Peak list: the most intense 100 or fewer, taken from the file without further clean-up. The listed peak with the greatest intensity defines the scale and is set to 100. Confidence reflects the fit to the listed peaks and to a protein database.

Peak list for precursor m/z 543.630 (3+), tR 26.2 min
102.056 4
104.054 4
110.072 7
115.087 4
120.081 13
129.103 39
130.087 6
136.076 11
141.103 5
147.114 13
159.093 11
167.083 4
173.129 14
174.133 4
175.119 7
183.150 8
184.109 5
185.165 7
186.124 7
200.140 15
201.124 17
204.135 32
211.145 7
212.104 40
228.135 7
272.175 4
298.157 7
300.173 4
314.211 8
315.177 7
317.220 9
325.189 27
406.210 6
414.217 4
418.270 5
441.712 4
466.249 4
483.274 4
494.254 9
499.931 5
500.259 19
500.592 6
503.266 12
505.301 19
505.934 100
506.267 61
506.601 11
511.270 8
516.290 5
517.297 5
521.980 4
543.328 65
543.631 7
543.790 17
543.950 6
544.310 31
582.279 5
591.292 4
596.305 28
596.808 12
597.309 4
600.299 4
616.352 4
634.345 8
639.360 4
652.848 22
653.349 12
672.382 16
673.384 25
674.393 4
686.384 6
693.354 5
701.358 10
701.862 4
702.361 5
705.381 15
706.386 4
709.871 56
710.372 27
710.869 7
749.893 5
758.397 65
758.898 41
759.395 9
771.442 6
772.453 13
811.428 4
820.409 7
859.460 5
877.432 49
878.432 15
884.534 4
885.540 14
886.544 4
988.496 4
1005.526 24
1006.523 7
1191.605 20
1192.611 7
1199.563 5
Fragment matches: [(147.114, "y1"), (204.135, "y2"), (317.220, "y3"), (418.270, "y4"), (505.301, "y5"), (634.345, "y6"), (705.381, "y7"), (820.409, "y8"), (877.432, "y9"), (1005.526, "y10"), (503.266, "y10++"), (1191.605, "y11"), (596.305, "y11++"), (652.848, "y12++"), (709.871, "y13++"), (758.397, "y14++"), (505.934, "y14+++"), (211.145, "b2"), (325.189, "b3"), (129.103, "y1-H2O"), (130.087, "y1-NH3"), (186.124, "y2-H2O"), (201.124, "y4-NH3++"), (988.496, "y10-NH3"), (701.358, "y13-NH3++"), (183.150, "a2"), (543.631, "precursor+++"), (184.109, "int(PN-CO)"), (200.140, "int(NI-CO)"), (212.104, "int(PN)"), (228.135, "int(NI)"), (272.175, "int(IW-CO)"), (300.173, "int(IW)"), (414.217, "int(NIW)"), (511.270, "int(PNIW)"), (639.360, "int(PNIWK)"), (102.056, "Imm-E"), (159.093, "Imm-W"), (506.267, "y14+++ 13C"), (506.601, "y14+++ 13C2"), (596.808, "y11++ 13C"), (597.309, "y11++ 13C2"), (653.349, "y12++ 13C"), (701.862, "y13-NH3++ 13C"), (702.361, "y13-NH3++ 13C2"), (706.386, "y7 13C"), (710.372, "y13++ 13C"), (710.869, "y13++ 13C2"), (758.898, "y14++ 13C"), (759.395, "y14++ 13C2"), (878.432, "y9 13C"), (1006.523, "y10 13C"), (1192.611, "y11 13C")]
Matches:
1. IPNIWKGDAESTIGK: near certain, 99%
PTMs: none
Calculated monoisotopic mass: 1627.8570 Da
Bond coverage: 14 of 14
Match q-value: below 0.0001
Organism: Methanococcus maripaludis
Measured neutral mass: 1627.868 Da
Order not shown by the fragments: none
Another precursor seems to contribute: TVLVGVGNLGR/2 at m/z 542.83, with y1 175.119, b3 314.211, y5 516.290, y7 672.382, y9 884.534

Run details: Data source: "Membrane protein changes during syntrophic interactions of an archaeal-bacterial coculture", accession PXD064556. The study's record names Nitratidesulfovibrio vulgaris str. Hildenborough and Methanococcus maripaludis S2. Sample conditions: material: whole cells; medium: CCMA medium, anaerobic, 37 °C; time: stationary phase. The sample was digested using trypsin. The instrument was Orbitrap Exploris 480, and the fragmentation method was HCD.